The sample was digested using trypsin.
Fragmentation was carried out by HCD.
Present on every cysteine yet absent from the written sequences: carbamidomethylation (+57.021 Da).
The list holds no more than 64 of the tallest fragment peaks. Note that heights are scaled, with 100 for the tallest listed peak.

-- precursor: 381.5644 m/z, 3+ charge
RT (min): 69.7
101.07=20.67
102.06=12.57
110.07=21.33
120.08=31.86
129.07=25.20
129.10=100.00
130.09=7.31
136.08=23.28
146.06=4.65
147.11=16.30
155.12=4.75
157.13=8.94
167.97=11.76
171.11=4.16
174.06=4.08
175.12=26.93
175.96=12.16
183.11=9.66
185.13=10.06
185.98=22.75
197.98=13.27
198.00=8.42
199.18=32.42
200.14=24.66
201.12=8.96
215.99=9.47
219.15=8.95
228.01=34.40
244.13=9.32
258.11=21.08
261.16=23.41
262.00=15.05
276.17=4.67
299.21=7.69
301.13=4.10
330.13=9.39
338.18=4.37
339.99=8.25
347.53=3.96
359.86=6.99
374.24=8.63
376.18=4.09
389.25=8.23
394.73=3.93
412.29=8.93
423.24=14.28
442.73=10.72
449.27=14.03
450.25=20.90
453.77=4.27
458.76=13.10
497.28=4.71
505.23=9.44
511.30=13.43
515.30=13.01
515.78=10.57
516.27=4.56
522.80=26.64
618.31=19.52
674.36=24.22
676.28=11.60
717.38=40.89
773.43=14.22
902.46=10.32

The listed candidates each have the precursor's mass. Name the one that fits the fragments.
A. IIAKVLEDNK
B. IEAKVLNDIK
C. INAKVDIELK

IIAKVLEDNK, option A.

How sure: almost certain
Fragment assignments: imm(E) at 102.06 | y1-H2O+ at 129.10 | y1-NH3+ at 130.09 | y1+ at 147.11 | a2+ at 199.18 | y2-NH3+ at 244.13 | y2+ at 261.16 | int. AKV at 299.21 | y3+ at 376.18 | int. IAKV at 412.29 | y7++ at 423.24 | y8-NH3++ at 450.25 | y8++ at 458.76 | y4+ at 505.23 | y9++ at 515.30 | y5+ at 618.31 | y6+ at 717.38